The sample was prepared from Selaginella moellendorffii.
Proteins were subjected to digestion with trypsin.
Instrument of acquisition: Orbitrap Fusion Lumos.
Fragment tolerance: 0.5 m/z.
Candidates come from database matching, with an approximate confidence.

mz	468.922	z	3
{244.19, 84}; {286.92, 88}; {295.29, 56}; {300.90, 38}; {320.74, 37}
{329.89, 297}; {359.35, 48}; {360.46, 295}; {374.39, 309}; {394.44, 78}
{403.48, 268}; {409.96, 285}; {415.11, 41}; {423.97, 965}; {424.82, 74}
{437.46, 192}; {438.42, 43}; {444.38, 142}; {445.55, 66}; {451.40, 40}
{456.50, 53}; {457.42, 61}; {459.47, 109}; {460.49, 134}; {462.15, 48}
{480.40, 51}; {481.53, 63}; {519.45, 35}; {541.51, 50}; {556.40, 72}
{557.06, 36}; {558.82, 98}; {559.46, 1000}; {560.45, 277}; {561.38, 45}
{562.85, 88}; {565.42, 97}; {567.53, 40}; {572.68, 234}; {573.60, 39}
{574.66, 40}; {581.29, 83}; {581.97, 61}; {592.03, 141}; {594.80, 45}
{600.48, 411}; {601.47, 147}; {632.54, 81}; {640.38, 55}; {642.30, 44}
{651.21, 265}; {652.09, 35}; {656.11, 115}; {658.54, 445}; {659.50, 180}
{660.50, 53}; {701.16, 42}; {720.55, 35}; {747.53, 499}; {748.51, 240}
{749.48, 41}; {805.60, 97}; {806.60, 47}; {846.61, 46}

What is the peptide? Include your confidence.
IHSVYFVDSIPK
Match confidence: 99%
Other candidates: -

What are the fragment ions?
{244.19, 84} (y2); {286.92, 88} (unknown); {295.29, 56} (unknown); {300.90, 38} (unknown); {320.74, 37} (unknown)
{329.89, 297} (y6++); {359.35, 48} (unknown); {360.46, 295} (unknown); {374.39, 309} (b6++); {394.44, 78} (unknown)
{403.48, 268} (y7++); {409.96, 285} (unknown); {415.11, 41} (unknown); {423.97, 965} (b7++); {424.82, 74} (unknown)
{437.46, 192} (b4); {438.42, 43} (b4 isotope); {444.38, 142} (y4); {445.55, 66} (unknown); {451.40, 40} (unknown)
{456.50, 53} (unknown); {457.42, 61} (unknown); {459.47, 109} (unknown); {460.49, 134} (unknown); {462.15, 48} (unknown)
{480.40, 51} (unknown); {481.53, 63} (b8++); {519.45, 35} (unknown); {541.51, 50} (y5-H2O); {556.40, 72} (unknown)
{557.06, 36} (unknown); {558.82, 98} (unknown); {559.46, 1000} (y5); {560.45, 277} (y5 isotope); {561.38, 45} (unknown)
{562.85, 88} (unknown); {565.42, 97} (unknown); {567.53, 40} (unknown); {572.68, 234} (b10-H2O++); {573.60, 39} (unknown)
{574.66, 40} (unknown); {581.29, 83} (b10++); {581.97, 61} (unknown); {592.03, 141} (unknown); {594.80, 45} (unknown)
{600.48, 411} (b5); {601.47, 147} (b5 isotope); {632.54, 81} (unknown); {640.38, 55} (unknown); {642.30, 44} (unknown)
{651.21, 265} (unknown); {652.09, 35} (unknown); {656.11, 115} (unknown); {658.54, 445} (y6); {659.50, 180} (y6 isotope)
{660.50, 53} (unknown); {701.16, 42} (unknown); {720.55, 35} (unknown); {747.53, 499} (b6); {748.51, 240} (b6 isotope)
{749.48, 41} (unknown); {805.60, 97} (y7); {806.60, 47} (y7 isotope); {846.61, 46} (b7)

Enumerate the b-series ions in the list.
b4, b5, b6, b7, b8 and b10.

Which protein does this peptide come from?
4-coumarate--CoA ligase (4CL1-2, D8SPQ0), residues 509 to 520; it is shared, with other genes numbering 1.

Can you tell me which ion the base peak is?
m/z: 559.46 | Ion: y5 | Description: the last 5 residues (DSIPK), charge 1+

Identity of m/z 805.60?
m/z 805.60 corresponds to y7, i.e. the last 7 residues (FVDSIPK), charge 1+.